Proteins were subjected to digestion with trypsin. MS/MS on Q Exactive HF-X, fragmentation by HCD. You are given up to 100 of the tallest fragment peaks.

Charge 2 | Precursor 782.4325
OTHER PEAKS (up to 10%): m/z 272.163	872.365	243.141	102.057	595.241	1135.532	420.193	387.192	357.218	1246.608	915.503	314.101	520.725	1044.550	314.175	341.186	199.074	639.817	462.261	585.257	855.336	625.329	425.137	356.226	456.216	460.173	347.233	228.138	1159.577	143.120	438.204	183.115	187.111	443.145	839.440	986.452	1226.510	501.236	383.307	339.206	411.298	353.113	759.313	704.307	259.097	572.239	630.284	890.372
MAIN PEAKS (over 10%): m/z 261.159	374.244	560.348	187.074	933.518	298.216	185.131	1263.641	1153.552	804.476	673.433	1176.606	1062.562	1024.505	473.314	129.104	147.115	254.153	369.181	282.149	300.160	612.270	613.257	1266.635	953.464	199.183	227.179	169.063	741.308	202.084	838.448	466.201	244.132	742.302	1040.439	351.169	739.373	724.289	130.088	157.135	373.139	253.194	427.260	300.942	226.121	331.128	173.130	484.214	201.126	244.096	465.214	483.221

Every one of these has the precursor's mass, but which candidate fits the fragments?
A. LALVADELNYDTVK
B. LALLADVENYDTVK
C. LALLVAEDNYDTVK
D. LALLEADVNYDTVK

D fits best.

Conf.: good
Assignments: {"102.057": "immonium E", "129.104": "y1-H2O+", "130.088": "y1-NH3+", "147.115": "y1+", "157.135": "a2+", "185.131": "b2+", "298.216": "b3+", "347.233": "y3+", "383.307": "a4+", "411.298": "b4+", "462.261": "y4+", "625.329": "y5+", "739.373": "y6+", "838.448": "y7+", "953.464": "y8+", "1024.505": "y9+", "1135.532": "y10-H2O+", "1153.552": "y10+", "1266.635": "y11+"}
Probable second peptide in the scan: EGLSNEEMLSVLNK, 2+, precursor 781.90. Ions: b2+ 187.074, y2+ 261.159, b3+ 300.160, y3+ 374.244, b4+ 387.192, y4+ 473.314, b5+ 501.236, y5+ 560.348, b6+ 630.284, y6+ 673.433, y7+ 804.476, b8+ 890.372, y8+ 933.518, y9+ 1062.562, y10+ 1176.606, y11+ 1263.641